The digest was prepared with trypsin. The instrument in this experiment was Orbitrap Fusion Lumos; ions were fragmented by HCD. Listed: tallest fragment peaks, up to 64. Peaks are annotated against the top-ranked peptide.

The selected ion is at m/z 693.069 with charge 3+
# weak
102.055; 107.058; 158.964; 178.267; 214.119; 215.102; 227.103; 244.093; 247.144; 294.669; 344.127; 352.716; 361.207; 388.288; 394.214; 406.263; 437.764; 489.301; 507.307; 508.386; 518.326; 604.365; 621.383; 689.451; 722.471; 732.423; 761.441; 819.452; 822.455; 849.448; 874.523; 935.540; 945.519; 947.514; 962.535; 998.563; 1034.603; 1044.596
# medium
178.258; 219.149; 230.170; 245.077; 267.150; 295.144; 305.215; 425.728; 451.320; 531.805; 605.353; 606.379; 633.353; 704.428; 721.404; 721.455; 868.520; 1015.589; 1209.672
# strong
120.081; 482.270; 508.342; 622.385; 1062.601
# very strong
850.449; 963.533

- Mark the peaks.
  y1 = 451.320, y2 = 508.342, y3 = 622.385, y4 = 721.455, y5 = 868.520, y6 = 1015.589, b1 = 406.263, b2 = 507.307, b3 = 606.379, b4 = 721.404, b5 = 850.449, b6 = 963.533, b7 = 1062.601, b8 = 1209.672, y3-NH3 = 605.353, y4-NH3 = 704.428, y4-NH3++ = 352.716, y6-NH3 = 998.563, b2-H2O = 489.301, b6-H2O = 945.519, b7-H2O = 1044.596, a5 = 822.455, a6 = 935.540, a7 = 1034.603, VN internal = 214.119, VD internal = 215.102, VF-CO internal = 219.149, DE internal = 245.077, VF internal = 247.144, FF-CO internal = 267.150, FF internal = 295.144, VFF internal = 394.214, imm E = 102.055, imm F = 120.081, tag ion = 305.215

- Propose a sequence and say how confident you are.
  - (tmtpro)-TTVDELVFFVNGK(tmtpro) 0.99

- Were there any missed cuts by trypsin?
  No missed cleavages.

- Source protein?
  Xanthine dehydrogenase/oxidase (Xdh, Q00519), residues 4 to 16.

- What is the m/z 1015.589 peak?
  The peak at m/z 1015.589 is assigned to y6, which represents the last 6 residues (FFVNGK), charge 1+.